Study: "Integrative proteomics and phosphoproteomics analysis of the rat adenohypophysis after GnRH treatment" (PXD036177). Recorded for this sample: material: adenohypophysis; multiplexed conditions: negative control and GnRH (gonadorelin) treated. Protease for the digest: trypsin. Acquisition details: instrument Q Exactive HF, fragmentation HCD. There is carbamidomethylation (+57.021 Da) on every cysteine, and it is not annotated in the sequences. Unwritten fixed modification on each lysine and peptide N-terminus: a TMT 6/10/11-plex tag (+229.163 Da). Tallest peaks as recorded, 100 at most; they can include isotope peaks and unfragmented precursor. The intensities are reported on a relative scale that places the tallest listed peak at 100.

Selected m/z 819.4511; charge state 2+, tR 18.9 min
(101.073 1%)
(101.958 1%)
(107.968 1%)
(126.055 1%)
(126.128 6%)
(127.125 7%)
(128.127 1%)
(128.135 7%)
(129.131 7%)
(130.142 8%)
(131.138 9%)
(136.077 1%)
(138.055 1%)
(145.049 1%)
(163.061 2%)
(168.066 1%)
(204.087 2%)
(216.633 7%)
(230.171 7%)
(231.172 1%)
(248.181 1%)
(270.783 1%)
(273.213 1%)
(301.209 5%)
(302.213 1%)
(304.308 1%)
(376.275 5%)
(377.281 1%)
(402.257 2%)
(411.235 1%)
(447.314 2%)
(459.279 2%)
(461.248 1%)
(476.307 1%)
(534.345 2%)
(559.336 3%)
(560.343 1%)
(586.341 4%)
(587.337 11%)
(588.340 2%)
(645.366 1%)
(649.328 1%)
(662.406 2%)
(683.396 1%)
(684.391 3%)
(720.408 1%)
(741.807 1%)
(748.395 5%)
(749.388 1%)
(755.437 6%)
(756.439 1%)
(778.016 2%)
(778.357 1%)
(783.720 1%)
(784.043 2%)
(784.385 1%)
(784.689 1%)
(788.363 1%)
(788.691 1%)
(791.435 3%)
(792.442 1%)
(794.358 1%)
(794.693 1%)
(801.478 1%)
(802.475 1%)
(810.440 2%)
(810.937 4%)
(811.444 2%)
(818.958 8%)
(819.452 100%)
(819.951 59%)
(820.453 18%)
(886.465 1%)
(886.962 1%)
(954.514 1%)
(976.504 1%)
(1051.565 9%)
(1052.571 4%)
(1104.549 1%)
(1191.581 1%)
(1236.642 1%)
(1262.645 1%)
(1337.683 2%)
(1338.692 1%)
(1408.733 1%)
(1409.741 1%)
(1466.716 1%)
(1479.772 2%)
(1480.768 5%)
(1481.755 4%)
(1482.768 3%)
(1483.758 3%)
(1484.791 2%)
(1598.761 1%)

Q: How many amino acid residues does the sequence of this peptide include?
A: Peptide length = 11 residues.

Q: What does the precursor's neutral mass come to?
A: 1636.888 Da, i.e. (m/z − 1.00728) × 2.

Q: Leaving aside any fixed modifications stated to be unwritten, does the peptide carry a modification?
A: No, there is none to report.

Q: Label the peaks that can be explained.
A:
376.275: y1
447.314: y2
534.345: y3
662.406: y4
791.435: y5
954.514: y6
1051.565: y7
1236.642: y9
1337.683: y10
301.209: b1
402.257: b2
459.279: b3
587.337: b4
684.391: b5
976.504: b7
1104.549: b8
1191.581: b9
1262.645: b10
273.213: a1
810.440: parent-H2O++
810.937: parent-NH3++
819.452: parent++
101.073: Q immonium
136.077: Y immonium
230.171: whole tag
126.128: reporter
127.125: reporter
128.127: reporter
128.135: reporter
129.131: reporter
130.142: reporter
131.138: reporter
231.172: whole tag isotope
302.213: b1 isotope
377.281: y1 isotope
588.340: b4 isotope
792.442: y5 isotope
811.444: parent-NH3++ isotope
819.951: parent++ isotope
820.453: parent++ 2nd isotope
1052.571: y7 isotope
1338.692: y10 isotope

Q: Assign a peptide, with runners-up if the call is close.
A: ATGQPYEQSAK
Confidence: 99%

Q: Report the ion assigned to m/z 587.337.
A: The ion b4 gives the peak at m/z 587.337; it corresponds to the first 4 residues (ATGQ), charge 1+.

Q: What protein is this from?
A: Cyclin-G-associated kinase (Gak, P97874), residues 1273 to 1283.

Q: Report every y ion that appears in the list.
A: y1, y2, y3, y4, y5, y6, y7, y9 and y10.